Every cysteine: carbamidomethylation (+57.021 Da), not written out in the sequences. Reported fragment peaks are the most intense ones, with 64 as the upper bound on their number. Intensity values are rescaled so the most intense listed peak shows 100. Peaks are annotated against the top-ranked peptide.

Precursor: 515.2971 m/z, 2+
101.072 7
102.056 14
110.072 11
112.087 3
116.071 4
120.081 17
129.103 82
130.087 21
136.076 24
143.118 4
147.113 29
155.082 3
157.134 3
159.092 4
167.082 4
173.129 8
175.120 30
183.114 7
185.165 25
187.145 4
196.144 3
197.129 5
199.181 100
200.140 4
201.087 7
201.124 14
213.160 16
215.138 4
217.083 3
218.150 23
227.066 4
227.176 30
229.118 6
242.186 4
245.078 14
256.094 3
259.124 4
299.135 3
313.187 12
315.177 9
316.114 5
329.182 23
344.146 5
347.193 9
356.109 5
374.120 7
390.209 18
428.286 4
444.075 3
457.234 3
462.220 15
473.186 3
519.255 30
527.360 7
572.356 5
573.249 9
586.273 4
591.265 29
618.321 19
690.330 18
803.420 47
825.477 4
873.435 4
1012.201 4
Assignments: 102.06 = imm E; 129.10 = y1-H2O; 130.09 = y1-NH3; 147.11 = y1; 185.17 = LV-CO internal; 199.18 = a2; 200.14 = y2-H2O; 201.09 = EA internal; 201.12 = y2-NH3; 213.16 = LV internal; 217.08 = ED-CO internal; 218.15 = y2; 227.07 = ED-H2O internal; 227.18 = b2; 229.12 = VE internal; 245.08 = ED internal; 316.11 = DEA internal; 329.18 = y3-H2O; 344.15 = VED internal; 347.19 = y3; 356.11 = EDE-H2O internal; 374.12 = EDE internal; 457.23 = LVED internal; 462.22 = y4; 473.19 = VEDE internal; 573.25 = y5-H2O; 591.27 = y5; 690.33 = y6; 803.42 = y7
Best hit: IILVEDEAK
Chance of being right: 99%
Other candidates: none
Modifications: none
Formula: C46H80N10O16
Calculated monoisotopic mass: 1028.5754 Da
Precursor error: +4.1 ppm
Residues whose order the peaks leave open: none

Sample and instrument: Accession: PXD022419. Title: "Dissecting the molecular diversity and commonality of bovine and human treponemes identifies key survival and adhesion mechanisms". Sample conditions: material: cell pellet. Enzyme: trypsin. Mass spectrometer used: Q Exactive.